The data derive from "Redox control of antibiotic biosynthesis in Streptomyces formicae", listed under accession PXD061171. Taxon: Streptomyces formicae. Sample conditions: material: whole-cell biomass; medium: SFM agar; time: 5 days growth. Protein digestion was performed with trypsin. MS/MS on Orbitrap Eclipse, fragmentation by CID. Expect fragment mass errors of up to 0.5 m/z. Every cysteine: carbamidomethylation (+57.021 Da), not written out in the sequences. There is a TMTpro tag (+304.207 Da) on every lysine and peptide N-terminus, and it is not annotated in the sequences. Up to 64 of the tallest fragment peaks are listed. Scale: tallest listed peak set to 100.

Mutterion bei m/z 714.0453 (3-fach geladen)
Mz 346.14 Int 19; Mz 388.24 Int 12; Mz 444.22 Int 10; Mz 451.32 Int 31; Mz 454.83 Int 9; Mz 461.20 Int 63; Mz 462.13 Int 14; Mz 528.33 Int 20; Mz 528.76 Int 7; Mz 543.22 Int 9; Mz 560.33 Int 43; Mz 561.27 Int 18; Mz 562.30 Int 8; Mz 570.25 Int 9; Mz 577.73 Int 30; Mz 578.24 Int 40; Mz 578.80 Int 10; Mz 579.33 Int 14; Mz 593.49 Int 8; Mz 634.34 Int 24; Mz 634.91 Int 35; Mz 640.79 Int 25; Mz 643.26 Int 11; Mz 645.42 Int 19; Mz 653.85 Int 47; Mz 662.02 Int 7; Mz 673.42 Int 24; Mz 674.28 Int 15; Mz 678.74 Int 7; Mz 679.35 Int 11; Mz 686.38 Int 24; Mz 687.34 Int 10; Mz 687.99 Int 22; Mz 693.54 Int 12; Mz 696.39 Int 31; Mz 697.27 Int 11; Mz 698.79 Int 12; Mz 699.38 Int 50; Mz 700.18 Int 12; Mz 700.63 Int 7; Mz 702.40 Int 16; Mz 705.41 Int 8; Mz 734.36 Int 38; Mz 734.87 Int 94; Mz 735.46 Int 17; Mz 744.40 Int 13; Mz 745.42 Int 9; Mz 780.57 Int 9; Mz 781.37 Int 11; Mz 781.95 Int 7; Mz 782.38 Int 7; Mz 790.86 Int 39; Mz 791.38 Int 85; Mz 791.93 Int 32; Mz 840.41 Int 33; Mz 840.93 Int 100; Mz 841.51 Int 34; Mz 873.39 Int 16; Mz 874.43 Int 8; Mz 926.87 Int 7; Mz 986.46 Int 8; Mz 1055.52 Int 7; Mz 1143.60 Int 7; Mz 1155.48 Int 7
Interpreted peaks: 346.14 = y3; 444.22 = y4-NH3; 461.20 = y4; 462.13 = y4 M+1; 543.22 = y10²⁺ or y5-NH3; 560.33 = y5; 561.27 = y5 M+1; 578.24 = b9²⁺; 634.34 = b10²⁺; 673.42 = y6; 698.79 = b11²⁺; 734.87 = b12²⁺; 744.40 = y7; 781.95 = b13-H2O²⁺; 791.38 = b13²⁺; 840.93 = b14²⁺; 873.39 = y8; 874.43 = y8 M+1; 926.87 = b16²⁺; 986.46 = y9; 1055.52 = b8
Leading candidate: SVAGGSYEVLEALVDGNR
Probability correct: 90%
Precursor error: +0.4 ppm
Explained intensity: 44%
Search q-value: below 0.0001
Protein match: SnoaL-like domain-containing protein (KY5_6951c, A0A291QJR4)
Species: Streptomyces formicae
Order not fixed by the main ion series: S1-E8, N17-R18